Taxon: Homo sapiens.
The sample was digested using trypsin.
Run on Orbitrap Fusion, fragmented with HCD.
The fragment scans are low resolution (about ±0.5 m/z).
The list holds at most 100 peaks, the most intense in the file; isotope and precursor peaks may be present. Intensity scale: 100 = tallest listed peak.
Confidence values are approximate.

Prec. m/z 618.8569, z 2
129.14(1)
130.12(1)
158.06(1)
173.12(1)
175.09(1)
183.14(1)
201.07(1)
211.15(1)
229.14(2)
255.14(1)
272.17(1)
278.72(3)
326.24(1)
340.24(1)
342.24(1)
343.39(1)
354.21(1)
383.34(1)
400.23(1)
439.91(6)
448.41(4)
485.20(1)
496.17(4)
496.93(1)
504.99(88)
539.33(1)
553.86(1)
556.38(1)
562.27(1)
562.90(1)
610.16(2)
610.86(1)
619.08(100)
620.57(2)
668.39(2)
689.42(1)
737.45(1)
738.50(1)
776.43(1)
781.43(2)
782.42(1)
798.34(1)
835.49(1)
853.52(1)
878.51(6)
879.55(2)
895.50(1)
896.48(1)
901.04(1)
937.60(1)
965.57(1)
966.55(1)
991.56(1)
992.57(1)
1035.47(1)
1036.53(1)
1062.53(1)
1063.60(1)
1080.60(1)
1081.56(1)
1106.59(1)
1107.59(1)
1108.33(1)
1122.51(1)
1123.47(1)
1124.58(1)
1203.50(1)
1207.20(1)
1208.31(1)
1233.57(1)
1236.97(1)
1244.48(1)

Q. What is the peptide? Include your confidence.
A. LDLPIERQPR
Reliability: 99%
Also possible: none close

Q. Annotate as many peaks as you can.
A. y7^2 at 448.41 | y8^2 at 504.99 | y7-NH3 at 878.51 | y7-NH3+i at 879.55